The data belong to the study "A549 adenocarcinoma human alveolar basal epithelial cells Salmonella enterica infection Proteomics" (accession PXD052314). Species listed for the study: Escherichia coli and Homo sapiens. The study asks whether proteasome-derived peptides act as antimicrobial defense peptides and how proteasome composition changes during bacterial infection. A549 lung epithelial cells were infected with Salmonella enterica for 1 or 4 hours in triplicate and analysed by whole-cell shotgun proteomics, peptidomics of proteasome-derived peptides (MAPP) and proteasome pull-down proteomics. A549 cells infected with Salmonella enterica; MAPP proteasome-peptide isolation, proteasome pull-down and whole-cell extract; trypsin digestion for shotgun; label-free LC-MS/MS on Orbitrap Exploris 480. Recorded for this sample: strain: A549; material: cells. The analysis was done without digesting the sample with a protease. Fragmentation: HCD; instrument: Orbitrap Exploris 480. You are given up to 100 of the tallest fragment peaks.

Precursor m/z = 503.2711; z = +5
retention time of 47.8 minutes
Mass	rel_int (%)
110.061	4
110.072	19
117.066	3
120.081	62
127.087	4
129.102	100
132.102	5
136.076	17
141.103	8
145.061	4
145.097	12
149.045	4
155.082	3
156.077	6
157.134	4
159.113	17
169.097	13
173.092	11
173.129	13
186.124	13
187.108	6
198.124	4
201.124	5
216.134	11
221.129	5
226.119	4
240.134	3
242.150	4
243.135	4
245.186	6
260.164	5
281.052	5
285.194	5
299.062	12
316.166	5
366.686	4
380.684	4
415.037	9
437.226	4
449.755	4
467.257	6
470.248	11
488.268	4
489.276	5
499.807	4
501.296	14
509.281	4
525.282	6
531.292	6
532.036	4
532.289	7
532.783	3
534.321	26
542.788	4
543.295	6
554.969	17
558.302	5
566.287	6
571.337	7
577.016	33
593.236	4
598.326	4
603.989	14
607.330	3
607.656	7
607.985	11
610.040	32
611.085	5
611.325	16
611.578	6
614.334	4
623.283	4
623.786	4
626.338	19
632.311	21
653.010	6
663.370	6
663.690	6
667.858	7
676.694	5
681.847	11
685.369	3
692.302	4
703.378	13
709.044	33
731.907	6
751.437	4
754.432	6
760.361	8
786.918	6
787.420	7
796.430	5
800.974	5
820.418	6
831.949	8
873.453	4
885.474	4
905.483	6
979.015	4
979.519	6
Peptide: ATSKPAFFAEKLHQAMKGVGTRH
Confidence in the match: 99%
Molecular formula: C112H178N34O30S | Mass error: +0.9 ppm | Source protein: Annexin A1 (ANXA1, P04083) | Organism: Homo sapiens | Measured neutral mass: 2511.319 Da | Order not fixed by the main ion series: A1-T2, S3-K4, L12-H13, Q14-A15, G18-V19, G20-R22
Fragment ions:
110.07	imm(H)
120.08	imm(F)
145.10	a2
155.08	b2-H2O
156.08	y1
173.09	b2
285.19	internal KGV
316.17	internal PAF
467.26	b5-H2O
470.25	y4
531.29	y14+++
542.79	y10++
543.30	b15+++
554.97	y15+++
603.99	y16+++
626.34	y6
653.01	y17+++
667.86	y12++
676.69	y18+++
685.37	b7-H2O
703.38	b7
709.04	y19+++
731.91	y13++
754.43	y7
787.42	y14-H2O++
796.43	y14++
831.95	y15++
885.47	y8
905.48	y16++
979.02	y17++
979.52	y17++ iso1